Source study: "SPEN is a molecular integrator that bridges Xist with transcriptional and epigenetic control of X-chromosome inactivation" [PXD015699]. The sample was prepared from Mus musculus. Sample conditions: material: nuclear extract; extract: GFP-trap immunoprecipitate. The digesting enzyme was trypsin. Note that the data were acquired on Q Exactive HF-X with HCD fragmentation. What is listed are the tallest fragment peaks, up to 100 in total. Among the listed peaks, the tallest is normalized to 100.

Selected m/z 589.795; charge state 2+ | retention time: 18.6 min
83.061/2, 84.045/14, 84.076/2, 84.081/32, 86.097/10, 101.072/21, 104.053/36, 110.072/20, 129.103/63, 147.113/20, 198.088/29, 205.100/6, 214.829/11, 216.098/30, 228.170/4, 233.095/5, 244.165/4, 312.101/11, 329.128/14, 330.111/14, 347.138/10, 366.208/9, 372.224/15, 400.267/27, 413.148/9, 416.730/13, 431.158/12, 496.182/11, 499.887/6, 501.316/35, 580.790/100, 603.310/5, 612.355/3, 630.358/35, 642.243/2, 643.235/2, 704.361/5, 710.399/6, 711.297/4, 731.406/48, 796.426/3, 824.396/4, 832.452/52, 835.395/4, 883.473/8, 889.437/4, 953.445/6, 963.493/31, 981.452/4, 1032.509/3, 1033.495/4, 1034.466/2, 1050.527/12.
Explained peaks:
  147.113 y1
  400.267 y3
  501.316 y4
  630.358 y5
  731.406 y6
  366.208 y6++
  832.452 y7
  416.730 y7++
  963.493 y8
  1050.527 y9
  216.098 b2
  347.138 b3
  129.103 y1-H2O
  1032.509 y9-H2O
  1033.495 y9-NH3
  198.088 b2-H2O
  329.128 b3-H2O
  330.111 b3-NH3
  431.158 b4-NH3
  101.072 a1
  580.790 p-H2O++
  205.100 internal MT-CO
  233.095 internal MT
  84.045 Imm-E-H2O
  84.081 Imm-K-NH3
  104.053 Imm-M
Leading candidate: QSMTTETPRK (confident)
PTMs: none
Matched intensity: 80%
Species: Mus musculus
Stretches of unproven order: P8-R9